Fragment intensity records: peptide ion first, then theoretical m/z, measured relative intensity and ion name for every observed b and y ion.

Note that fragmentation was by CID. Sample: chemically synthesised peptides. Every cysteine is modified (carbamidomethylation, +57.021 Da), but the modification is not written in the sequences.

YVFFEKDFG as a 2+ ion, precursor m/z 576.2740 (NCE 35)
223.108	40 (y_2)
233.618	10 (y_4 2+)
263.139	350 (b_2)
338.135	20 (y_3)
410.207	110 (b_3)
445.208	140 (y_7 2+)
465.224	10 (b_7 2+)
466.230	60 (y_4)
538.758	170 (b_8 2+)
557.276	150 (b_4)
595.272	150 (y_5)
686.318	50 (b_5)
742.341	200 (y_6)
814.413	60 (b_6)
889.409	1000 (y_7)
929.440	90 (b_7)

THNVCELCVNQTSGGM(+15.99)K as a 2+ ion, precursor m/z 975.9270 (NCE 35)
294.148	10 (y_2)
351.170	30 (y_3)
353.157	120 (b_3)
408.191	120 (y_4)
452.225	260 (b_4)
469.224	20 (y_9 2+)
495.223	250 (y_5)
596.271	300 (y_6)
605.781	20 (y_11 2+)
612.256	120 (b_5)
614.266	20 (b_10 2+)
670.303	50 (y_12 2+)
678.295	40 (b_11 2+)
724.329	90 (y_7)
741.298	270 (b_6)
750.318	50 (y_13 2+)
799.852	20 (y_14 2+)
829.357	230 (b_15 2+)
838.372	970 (y_8)
854.383	610 (b_7)
856.874	80 (y_15 2+)
925.403	300 (y_16 2+)
937.441	360 (y_9)
1014.413	270 (b_8)
1097.471	1000 (y_10)
1113.482	730 (b_9)
1210.555	570 (y_11)
1227.525	220 (b_10)
1339.598	410 (y_12)
1355.583	400 (b_11)
1456.631	130 (b_12)
1499.629	700 (y_13)
1543.663	20 (b_13)
1598.697	260 (y_14)
1600.684	40 (b_14)
1657.706	50 (b_15)
1712.740	640 (y_15)

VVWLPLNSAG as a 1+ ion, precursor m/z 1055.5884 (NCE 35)
385.223	30 (b_3)
498.307	50 (b_4)
558.288	1000 (y_6)
595.360	30 (b_5)
671.372	240 (y_7)
708.444	100 (b_6)
822.487	160 (b_7)
857.452	260 (y_8)
909.519	230 (b_8)
980.556	510 (b_9)

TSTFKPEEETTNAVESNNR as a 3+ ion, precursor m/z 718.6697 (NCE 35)
289.162	50 (y_2)
290.135	10 (b_3)
359.678	30 (y_6 2+)
395.196	10 (y_7 2+)
403.205	150 (y_3)
437.203	40 (b_4)
452.218	40 (y_8 2+)
490.237	720 (y_4)
502.741	40 (y_9 2+)
525.243	20 (b_9 2+)
553.265	40 (y_10 2+)
565.298	160 (b_5)
575.767	40 (b_10 2+)
617.787	160 (y_11 2+)
619.279	1000 (y_5)
626.291	50 (b_11 2+)
682.308	30 (y_12 2+)
683.312	200 (b_12 2+)
746.829	50 (y_13 2+)
768.365	440 (b_14 2+)
789.385	180 (y_7)
791.393	30 (b_7)
795.356	60 (y_14 2+)
832.886	340 (b_15 2+)
859.403	30 (y_15 2+)
876.402	160 (b_16 2+)
903.428	170 (y_8)
920.436	40 (b_8)
932.937	10 (y_16 2+)
933.424	100 (b_17 2+)
983.461	70 (y_17 2+)
990.445	60 (b_18 2+)
1004.476	30 (y_9)
1049.479	60 (b_9)
1105.523	20 (y_10)
1150.526	50 (b_10)
1251.574	40 (b_11)

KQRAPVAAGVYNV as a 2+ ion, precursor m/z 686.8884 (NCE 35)
232.129	20 (y_2)
257.161	20 (b_2)
340.714	20 (b_6 2+)
376.232	20 (b_7 2+)
395.193	110 (y_3)
411.751	50 (b_8 2+)
413.262	70 (b_3)
440.262	70 (b_9 2+)
484.299	110 (b_4)
489.796	340 (b_10 2+)
494.261	40 (y_4)
551.282	110 (y_5)
558.812	50 (y_11 2+)
571.327	540 (b_11 2+)
581.352	40 (b_5)
622.320	120 (y_6)
622.841	100 (y_12 2+)
628.349	1000 (b_12 2+)
680.420	120 (b_6)
751.457	220 (b_7)
822.494	300 (b_8)
879.516	70 (b_9)
889.478	60 (y_9)
960.515	40 (y_10)
978.584	450 (b_10)
1116.616	20 (y_11)
1141.648	120 (b_11)

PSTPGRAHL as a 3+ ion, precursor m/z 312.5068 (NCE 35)
132.102	150 (y_1)
170.603	10 (y_3 2+)
185.092	80 (b_2)
248.653	10 (y_4 2+)
269.161	340 (y_2)
277.164	50 (y_5 2+)
286.140	40 (b_3)
298.661	60 (b_6 2+)
325.690	510 (y_6 2+)
334.180	20 (b_7 2+)
340.198	20 (y_3)
376.214	300 (y_7 2+)
383.193	10 (b_4)
402.709	1000 (b_8 2+)
419.730	520 (y_8 2+)
440.214	20 (b_5)
553.320	20 (y_5)
596.315	20 (b_6)
650.373	40 (y_6)

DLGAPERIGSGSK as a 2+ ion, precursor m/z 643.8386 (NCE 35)
229.118	80 (b_2)
286.140	220 (b_3)
291.166	10 (y_3)
357.177	70 (b_4)
378.198	20 (y_4)
435.220	50 (y_5)
465.754	430 (y_9 2+)
501.272	80 (y_10 2+)
529.783	360 (y_11 2+)
548.304	40 (y_6)
586.325	1000 (y_12 2+)
704.405	70 (y_7)
739.373	40 (b_7)
833.448	20 (y_8)
852.457	40 (b_8)
909.479	30 (b_9)
930.500	680 (y_9)
996.511	20 (b_10)
1001.537	20 (y_10)
1053.532	30 (b_11)
1058.559	100 (y_11)
1140.564	50 (b_12)

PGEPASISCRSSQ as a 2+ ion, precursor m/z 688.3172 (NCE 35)
234.108	30 (y_2)
284.124	360 (b_3)
381.177	40 (b_4)
452.214	90 (b_5)
462.714	30 (y_8 2+)
477.242	70 (y_4)
498.232	20 (y_9 2+)
528.251	60 (b_10 2+)
539.246	80 (b_6)
546.759	510 (y_10 2+)
571.767	50 (b_11 2+)
611.280	50 (y_11 2+)
615.283	260 (b_12 2+)
637.272	160 (y_5)
639.791	50 (y_12 2+)
652.330	180 (b_7)
724.304	740 (y_6)
739.362	20 (b_8)
837.388	240 (y_7)
899.393	10 (b_9)
924.420	360 (y_8)
995.457	100 (y_9)
1055.494	30 (b_10)
1092.510	1000 (y_10)
1142.526	50 (b_11)
1221.553	40 (y_11)
1229.558	90 (b_12)
1278.574	40 (y_12)

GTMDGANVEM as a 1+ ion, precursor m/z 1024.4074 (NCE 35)
492.212	86 (y_4)
533.202	43 (b_6)
563.249	29 (y_5)
620.271	57 (y_6)
647.245	114 (b_7)
735.298	129 (y_7)
746.314	1000 (b_8)
866.338	143 (y_8)
875.356	671 (b_9)

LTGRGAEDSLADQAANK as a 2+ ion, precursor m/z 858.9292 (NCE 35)
261.156	40 (y_2)
332.193	60 (y_3)
403.230	70 (y_4)
428.262	50 (b_4)
485.283	10 (b_5)
500.757	20 (b_10 2+)
531.289	250 (y_5)
536.275	10 (b_11 2+)
556.320	50 (b_6)
593.789	50 (b_12 2+)
616.791	20 (y_12 2+)
646.315	130 (y_6)
657.818	60 (b_13 2+)
685.363	190 (b_7)
693.336	90 (b_14 2+)
717.353	110 (y_7)
723.353	20 (y_14 2+)
728.855	30 (b_15 2+)
751.863	120 (y_15 2+)
785.876	80 (b_16 2+)
800.390	800 (b_8)
802.387	60 (y_16 2+)
830.437	60 (y_8)
887.422	80 (b_9)
917.469	540 (y_9)
1000.506	210 (b_10)
1032.496	130 (y_10)
1071.543	310 (b_11)
1161.538	30 (y_11)
1186.570	1000 (b_12)
1232.575	10 (y_12)
1289.597	70 (y_13)
1314.628	190 (b_13)
1385.666	230 (b_14)
1456.703	290 (b_15)
1570.746	80 (b_16)